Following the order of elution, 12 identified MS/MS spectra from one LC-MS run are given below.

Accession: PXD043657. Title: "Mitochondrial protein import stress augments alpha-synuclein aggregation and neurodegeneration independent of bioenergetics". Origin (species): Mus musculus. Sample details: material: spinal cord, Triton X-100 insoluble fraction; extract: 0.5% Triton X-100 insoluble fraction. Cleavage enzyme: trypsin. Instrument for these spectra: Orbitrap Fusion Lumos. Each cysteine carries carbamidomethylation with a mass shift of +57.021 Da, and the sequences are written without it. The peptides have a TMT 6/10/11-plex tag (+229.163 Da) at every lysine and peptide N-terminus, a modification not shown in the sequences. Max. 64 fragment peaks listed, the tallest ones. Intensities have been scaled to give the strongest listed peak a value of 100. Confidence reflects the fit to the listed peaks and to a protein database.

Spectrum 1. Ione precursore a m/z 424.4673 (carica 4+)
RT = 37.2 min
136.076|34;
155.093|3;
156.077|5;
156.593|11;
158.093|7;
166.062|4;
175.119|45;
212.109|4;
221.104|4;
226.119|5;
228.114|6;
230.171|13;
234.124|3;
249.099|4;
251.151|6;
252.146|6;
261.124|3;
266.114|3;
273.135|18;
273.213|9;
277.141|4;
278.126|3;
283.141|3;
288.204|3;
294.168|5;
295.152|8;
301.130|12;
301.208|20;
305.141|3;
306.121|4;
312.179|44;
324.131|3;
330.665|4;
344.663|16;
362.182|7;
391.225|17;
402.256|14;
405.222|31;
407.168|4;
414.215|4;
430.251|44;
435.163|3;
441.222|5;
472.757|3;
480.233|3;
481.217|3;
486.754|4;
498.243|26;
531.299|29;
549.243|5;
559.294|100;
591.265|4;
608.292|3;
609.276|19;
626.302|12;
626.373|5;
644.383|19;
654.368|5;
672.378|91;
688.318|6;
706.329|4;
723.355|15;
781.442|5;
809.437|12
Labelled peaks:
mz,ion
175.119,y1
312.179,y2
156.593,y2²⁺
441.222,y3
498.243,y4
626.302,y5
723.355,y6
362.182,y6²⁺
301.208,b1
430.251,b2
559.294,b3
672.378,b4
809.437,b5
405.222,b5²⁺
486.754,b6²⁺
158.093,y1-NH3
294.168,y2-H2O
295.152,y2-NH3
212.109,y3-H2O²⁺
480.233,y4-H2O
481.217,y4-NH3
608.292,y5-H2O
609.276,y5-NH3
305.141,y5-NH3²⁺
706.329,y6-NH3
654.368,b4-H2O
273.213,a1
402.256,a2
531.299,a3
644.383,a4
781.442,a5
226.119,int PQ
251.151,int LH
261.124,int YP
273.135,int HY-CO
283.141,int PQG
301.130,int HY
306.121,int GEH-H2O
324.131,int GEH
414.215,int LHY
549.243,int PQGEH
136.076,immonium Y
230.171,tag ion
Peptide candidates:
* AEELHYPQGEHR (confidence 99%)

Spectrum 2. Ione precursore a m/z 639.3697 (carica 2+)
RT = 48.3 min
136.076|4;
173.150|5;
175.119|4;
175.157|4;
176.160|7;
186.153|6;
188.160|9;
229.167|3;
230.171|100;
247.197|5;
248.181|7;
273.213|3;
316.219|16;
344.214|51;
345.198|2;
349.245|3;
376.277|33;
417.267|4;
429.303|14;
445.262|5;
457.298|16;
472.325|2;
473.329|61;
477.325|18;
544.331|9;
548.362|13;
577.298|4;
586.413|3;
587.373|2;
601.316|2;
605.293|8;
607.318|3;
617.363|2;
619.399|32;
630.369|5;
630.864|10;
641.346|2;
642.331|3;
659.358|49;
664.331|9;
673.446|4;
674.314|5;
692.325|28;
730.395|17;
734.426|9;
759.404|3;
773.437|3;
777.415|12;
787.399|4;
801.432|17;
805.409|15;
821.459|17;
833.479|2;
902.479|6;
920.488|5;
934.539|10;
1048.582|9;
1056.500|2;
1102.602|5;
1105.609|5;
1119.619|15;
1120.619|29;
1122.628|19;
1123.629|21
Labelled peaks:
mz,ion
376.277,y1
473.329,y2
586.413,y3
673.446,y4
833.479,y5
344.214,b1
445.262,b2
605.293,b3
692.325,b4
805.409,b5
674.314,b4-H2O
787.399,b5-H2O
316.219,a1
417.267,a2
577.298,a3
664.331,a4
777.415,a5
630.369,precursor-H2O²⁺
230.171,tag ion
Peptide candidates:
* NTCSIPK (confidence 99%)
Further peaks fit a co-eluting peptide: NLSDAATK/2 at m/z 639.38, with b2 457.298, y2 477.325, b3 544.331, y3 548.362, y4 619.399, b4 659.358, b5 730.395, y5 734.426, b6 801.432, y6 821.459, b7 902.479, y7 934.539

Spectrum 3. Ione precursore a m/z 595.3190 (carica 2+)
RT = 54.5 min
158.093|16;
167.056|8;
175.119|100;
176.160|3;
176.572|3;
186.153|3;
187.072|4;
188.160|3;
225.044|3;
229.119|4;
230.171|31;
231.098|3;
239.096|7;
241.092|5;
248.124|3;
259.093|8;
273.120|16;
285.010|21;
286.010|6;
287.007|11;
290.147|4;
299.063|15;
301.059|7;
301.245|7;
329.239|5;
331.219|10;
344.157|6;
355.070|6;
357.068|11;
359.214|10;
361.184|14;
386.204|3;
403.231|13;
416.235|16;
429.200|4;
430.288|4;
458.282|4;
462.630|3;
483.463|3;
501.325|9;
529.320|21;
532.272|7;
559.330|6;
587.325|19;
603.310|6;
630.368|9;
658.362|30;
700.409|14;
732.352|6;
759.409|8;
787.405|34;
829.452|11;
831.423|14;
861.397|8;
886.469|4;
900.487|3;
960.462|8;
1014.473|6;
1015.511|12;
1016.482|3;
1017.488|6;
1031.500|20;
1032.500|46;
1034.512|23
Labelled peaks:
mz,ion
175.119,y1
290.147,y2
403.231,y3
532.272,y4
831.423,y7
359.214,b1
416.235,b2
529.320,b3
658.362,b4
787.405,b5
900.487,b6
1015.511,b7
158.093,y1-NH3
273.120,y2-NH3
386.204,y3-NH3
331.219,a1
501.325,a3
630.368,a4
759.409,a5
229.119,int ID
231.098,int EE-CO
259.093,int EE
429.200,int GIEE
230.171,tag ion
Peptide candidates:
* EGIEEIDR (confidence 99%)

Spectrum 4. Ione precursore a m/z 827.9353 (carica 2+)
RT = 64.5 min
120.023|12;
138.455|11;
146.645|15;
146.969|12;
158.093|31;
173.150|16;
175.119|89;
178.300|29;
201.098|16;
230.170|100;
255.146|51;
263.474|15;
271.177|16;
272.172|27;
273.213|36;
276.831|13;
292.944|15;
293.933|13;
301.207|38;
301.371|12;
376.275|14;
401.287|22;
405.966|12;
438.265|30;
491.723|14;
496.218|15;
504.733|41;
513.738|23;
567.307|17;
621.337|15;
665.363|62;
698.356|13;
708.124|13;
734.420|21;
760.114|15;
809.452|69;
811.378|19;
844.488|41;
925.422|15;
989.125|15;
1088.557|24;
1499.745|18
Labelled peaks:
mz,ion
175.119,y1
401.287,y3
844.488,y7
1088.557,y9
301.207,b1
438.265,b2
567.307,b3
811.378,b5
925.422,b6
513.738,b7²⁺
158.093,y1-NH3
271.177,y2-NH3
504.733,b7-H2O²⁺
273.213,a1
230.170,tag ion
Peptide candidates:
* AHEEDNTVELLR (confidence 99%)

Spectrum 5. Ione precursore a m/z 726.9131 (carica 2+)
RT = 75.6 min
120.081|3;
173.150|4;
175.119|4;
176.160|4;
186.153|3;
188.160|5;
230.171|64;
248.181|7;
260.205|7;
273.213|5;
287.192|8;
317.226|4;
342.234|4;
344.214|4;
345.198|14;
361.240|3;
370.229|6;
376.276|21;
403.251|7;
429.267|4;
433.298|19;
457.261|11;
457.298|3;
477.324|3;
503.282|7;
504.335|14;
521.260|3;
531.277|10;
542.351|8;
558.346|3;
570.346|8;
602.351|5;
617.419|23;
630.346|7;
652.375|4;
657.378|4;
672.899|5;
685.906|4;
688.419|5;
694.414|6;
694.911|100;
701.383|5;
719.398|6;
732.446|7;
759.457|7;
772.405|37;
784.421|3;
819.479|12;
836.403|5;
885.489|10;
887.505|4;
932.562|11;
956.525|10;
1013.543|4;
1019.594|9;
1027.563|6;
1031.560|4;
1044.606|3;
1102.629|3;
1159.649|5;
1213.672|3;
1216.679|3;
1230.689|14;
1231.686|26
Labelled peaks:
mz,ion
376.276,y1
433.298,y2
504.335,y3
617.419,y4
732.446,y5
819.479,y6
932.562,y7
1019.594,y8
287.192,b1
521.260,b3
836.403,b6
1102.629,y9-CH4SO
370.229,b2-CH4SO
457.261,b3-CH4SO
570.346,b4-CH4SO
657.378,b5-CH4SO
772.405,b6-CH4SO
885.489,b7-CH4SO
956.525,b8-CH4SO
1013.543,b9-CH4SO
694.911,precursor-CH4SO²⁺
230.171,tag ion
Peptide candidates:
* GM(+15.99)SISDLAGK (confidence 99%)

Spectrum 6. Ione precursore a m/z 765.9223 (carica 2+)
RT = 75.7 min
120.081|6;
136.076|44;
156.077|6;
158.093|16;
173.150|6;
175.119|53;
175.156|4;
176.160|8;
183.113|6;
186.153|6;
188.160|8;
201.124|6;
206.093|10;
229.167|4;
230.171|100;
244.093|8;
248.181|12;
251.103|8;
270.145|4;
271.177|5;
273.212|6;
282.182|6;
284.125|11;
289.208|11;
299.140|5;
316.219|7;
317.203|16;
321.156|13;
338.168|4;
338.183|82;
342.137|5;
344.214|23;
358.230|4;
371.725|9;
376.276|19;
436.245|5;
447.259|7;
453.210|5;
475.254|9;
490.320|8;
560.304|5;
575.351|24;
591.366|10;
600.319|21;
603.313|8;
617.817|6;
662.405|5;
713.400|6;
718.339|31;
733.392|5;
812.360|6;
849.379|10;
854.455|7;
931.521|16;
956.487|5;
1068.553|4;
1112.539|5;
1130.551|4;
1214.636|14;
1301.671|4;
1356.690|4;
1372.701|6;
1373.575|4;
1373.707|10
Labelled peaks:
mz,ion
175.119,y1
575.351,y5
931.521,y8
1214.636,y11
317.203,b1
600.319,b4
713.400,b5
956.487,b7
1130.551,b9
158.093,y1-NH3
271.177,y2-NH3
1112.539,b9-H2O
289.208,a1
284.125,int PAD
230.171,tag ion
Peptide candidates:
* SPADIQDSSIIR (confidence 99%)

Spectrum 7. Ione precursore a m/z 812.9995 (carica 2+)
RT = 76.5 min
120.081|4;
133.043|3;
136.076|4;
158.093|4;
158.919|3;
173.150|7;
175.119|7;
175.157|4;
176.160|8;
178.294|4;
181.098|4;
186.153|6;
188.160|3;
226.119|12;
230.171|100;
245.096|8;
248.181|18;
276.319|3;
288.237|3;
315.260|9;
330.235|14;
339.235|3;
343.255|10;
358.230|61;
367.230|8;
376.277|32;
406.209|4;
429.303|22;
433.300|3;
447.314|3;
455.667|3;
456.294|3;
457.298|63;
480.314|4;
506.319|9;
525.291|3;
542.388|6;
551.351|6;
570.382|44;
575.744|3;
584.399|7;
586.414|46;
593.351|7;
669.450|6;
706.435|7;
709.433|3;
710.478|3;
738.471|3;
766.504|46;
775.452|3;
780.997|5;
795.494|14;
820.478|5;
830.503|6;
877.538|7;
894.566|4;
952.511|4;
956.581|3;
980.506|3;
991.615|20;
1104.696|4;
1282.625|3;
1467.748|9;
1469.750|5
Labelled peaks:
mz,ion
376.277,y1
586.414,y3
830.503,y5
358.230,b1
457.298,b2
570.382,b3
795.494,b5
669.450,y4-CH4SO
766.504,y5-CH4SO
894.566,y6-CH4SO
991.615,y7-CH4SO
1104.696,y8-CH4SO
330.235,a1
429.303,a2
542.388,a3
780.997,precursor-CH4SO²⁺
226.119,int PQ
245.096,int PM(+15.99)
230.171,tag ion
Peptide candidates:
* QVLPQPM(+15.99)PIK (confidence 99%)

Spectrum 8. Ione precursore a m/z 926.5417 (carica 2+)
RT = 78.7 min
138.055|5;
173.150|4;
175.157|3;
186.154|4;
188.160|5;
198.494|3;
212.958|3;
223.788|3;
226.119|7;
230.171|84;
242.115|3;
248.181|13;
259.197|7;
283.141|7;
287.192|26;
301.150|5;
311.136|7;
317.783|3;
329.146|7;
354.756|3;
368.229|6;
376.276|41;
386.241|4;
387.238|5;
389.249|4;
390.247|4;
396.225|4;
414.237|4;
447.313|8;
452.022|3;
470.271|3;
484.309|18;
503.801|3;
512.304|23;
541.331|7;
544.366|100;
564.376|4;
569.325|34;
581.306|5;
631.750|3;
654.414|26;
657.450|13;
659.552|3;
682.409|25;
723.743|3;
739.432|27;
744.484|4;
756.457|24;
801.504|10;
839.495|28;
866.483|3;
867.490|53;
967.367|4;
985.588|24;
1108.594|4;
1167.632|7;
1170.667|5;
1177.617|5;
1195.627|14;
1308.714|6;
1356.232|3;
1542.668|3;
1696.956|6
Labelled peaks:
mz,ion
376.276,y1
447.313,y2
544.366,y3
657.450,y4
744.484,y5
801.504,y6
985.588,y8
1170.667,y10
287.192,b1
512.304,b3
569.325,b4
682.409,b5
739.432,b6
867.490,b7
1108.594,b10
1195.627,b11
1308.714,b12
1177.617,b11-H2O
259.197,a1
484.309,a3
541.331,a4
654.414,a5
839.495,a7
1167.632,a11
226.119,int PQ
242.115,int PSG
283.141,int PQG
329.146,int PSGS
396.225,int PQGL
581.306,int PQGLGQ
230.171,tag ion
Peptide candidates:
* GPQGLGQPSGSLPAK (confidence 99%)

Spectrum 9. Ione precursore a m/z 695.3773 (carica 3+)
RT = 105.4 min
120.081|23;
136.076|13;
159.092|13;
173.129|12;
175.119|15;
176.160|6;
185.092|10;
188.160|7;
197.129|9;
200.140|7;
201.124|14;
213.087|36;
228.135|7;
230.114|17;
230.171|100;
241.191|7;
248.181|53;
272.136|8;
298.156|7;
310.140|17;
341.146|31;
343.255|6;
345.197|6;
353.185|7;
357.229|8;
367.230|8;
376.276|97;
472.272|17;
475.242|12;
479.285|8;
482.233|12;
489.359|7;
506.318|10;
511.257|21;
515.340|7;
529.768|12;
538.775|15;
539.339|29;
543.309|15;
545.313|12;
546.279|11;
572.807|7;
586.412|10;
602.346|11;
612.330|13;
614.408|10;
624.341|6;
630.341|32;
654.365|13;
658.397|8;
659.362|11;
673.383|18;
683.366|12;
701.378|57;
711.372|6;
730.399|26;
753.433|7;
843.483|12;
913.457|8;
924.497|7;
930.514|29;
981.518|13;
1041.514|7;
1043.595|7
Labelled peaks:
mz,ion
175.119,y1
475.242,y3
546.279,y4
659.362,y5
730.399,y6
843.483,y7
930.514,y8
1043.595,y9
472.272,b3
543.309,b4
630.341,b5
701.378,b6
913.457,b8
1041.514,b9
272.136,y2-NH3
612.330,b5-H2O
683.366,b6-H2O
602.346,a5
673.383,a6
230.114,int ASA
341.146,int PDQ
159.092,immonium W
230.171,tag ion
Peptide candidates:
* GANASAPDQLSLALAWNR (confidence 99%)

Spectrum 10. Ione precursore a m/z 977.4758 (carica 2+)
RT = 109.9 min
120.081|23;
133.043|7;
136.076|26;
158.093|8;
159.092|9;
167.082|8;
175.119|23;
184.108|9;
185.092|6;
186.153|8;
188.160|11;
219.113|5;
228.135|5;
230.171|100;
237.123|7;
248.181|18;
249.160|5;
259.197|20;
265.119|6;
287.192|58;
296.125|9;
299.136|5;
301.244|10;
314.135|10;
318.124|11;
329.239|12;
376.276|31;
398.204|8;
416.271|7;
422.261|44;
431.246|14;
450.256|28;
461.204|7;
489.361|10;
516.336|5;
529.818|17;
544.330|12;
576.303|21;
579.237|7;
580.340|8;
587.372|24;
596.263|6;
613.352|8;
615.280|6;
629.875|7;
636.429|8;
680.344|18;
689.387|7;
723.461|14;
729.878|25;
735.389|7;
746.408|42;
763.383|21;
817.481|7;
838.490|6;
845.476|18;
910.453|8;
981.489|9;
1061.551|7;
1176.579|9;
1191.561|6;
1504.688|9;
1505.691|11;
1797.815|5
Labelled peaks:
mz,ion
175.119,y1
596.263,y4
1191.561,y9
1504.688,y12
287.192,b1
450.256,b2
763.383,b5
910.453,b6
981.489,b7
158.093,y1-NH3
318.124,y2-NH3
579.237,y4-NH3
259.197,a1
422.261,a2
735.389,a5
296.125,int PSE-H2O
314.135,int PSE
461.204,int PSEF
120.081,immonium F
133.043,immonium C(cam)
136.076,immonium Y
230.171,tag ion
1505.691,y12 13C
Peptide candidates:
* GYPSEFATYLNFCR (confidence 99%)

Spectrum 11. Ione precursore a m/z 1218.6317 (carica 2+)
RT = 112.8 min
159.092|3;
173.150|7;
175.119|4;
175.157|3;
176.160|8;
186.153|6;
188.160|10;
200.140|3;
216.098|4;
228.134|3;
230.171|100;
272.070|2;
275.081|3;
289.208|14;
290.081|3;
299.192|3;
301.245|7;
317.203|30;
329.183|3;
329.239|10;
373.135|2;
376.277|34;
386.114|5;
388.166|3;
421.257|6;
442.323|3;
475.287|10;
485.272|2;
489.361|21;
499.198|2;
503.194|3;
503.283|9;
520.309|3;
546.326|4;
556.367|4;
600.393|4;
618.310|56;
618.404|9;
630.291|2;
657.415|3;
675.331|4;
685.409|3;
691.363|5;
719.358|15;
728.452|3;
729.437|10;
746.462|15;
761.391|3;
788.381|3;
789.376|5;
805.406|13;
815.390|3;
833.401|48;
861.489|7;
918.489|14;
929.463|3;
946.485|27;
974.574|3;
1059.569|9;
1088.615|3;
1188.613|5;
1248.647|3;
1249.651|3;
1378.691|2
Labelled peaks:
mz,ion
376.277,y1
489.361,y2
618.404,y3
746.462,y4
861.489,y5
974.574,y6
1088.615,y7
1248.647,y8
317.203,b1
503.283,b2
618.310,b3
719.358,b4
833.401,b5
946.485,b6
1059.569,b7
1188.613,b8
600.393,y3-H2O
728.452,y4-H2O
729.437,y4-NH3
485.272,b2-H2O
815.390,b5-H2O
929.463,b6-NH3
289.208,a1
475.287,a2
691.363,a4
805.406,a5
918.489,a6
200.140,int NL-CO
216.098,int TN
228.134,int NL
272.070,int EC-H2O
275.081,int CN
290.081,int EC
329.183,int TNL
373.135,int DQE
388.166,int CNL
503.194,int CNLD
159.092,immonium W
230.171,tag ion
1249.651,y8 13C
Peptide candidates:
* SWDTNLIECNLDQELK (confidence 99%)

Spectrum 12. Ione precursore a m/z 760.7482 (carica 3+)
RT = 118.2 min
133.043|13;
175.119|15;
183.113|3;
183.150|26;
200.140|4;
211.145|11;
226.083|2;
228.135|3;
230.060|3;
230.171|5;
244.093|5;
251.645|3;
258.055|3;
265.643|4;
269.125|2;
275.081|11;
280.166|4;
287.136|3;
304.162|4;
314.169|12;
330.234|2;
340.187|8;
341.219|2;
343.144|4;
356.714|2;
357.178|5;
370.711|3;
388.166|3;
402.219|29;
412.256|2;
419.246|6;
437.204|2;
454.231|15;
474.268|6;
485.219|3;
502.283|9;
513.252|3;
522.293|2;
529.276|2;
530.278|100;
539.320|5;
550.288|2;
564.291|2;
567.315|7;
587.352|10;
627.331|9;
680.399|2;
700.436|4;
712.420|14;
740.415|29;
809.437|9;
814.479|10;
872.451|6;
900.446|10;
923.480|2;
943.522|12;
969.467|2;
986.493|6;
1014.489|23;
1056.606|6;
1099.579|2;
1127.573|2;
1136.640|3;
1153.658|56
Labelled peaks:
mz,ion
175.119,y1
304.162,y2
474.268,y4
587.352,y5
700.436,y6
814.479,y7
943.522,y8
1056.606,y9
1153.658,y10
402.219,b2
530.278,b3
627.331,b4
740.415,b5
900.446,b6
1014.489,b7
1127.573,b8
287.136,y2-NH3
1136.640,y10-NH3
513.252,b3-NH3
502.283,a3
712.420,a5
872.451,a6
986.493,a7
1099.579,a8
183.150,int PL-CO
200.140,int NI-CO
211.145,int PL
228.135,int NI
244.093,int DQ
275.081,int CN
340.187,int PIE
341.219,int NIL
357.178,int IEN
388.166,int LCN
412.256,int NILA
454.231,int DQPL
485.219,int PLCN
567.315,int PIENI
680.399,int PIENIL
133.043,immonium C(cam)
230.171,tag ion
Peptide candidates:
* GDQPLCNIPIENILAVER (confidence 99%)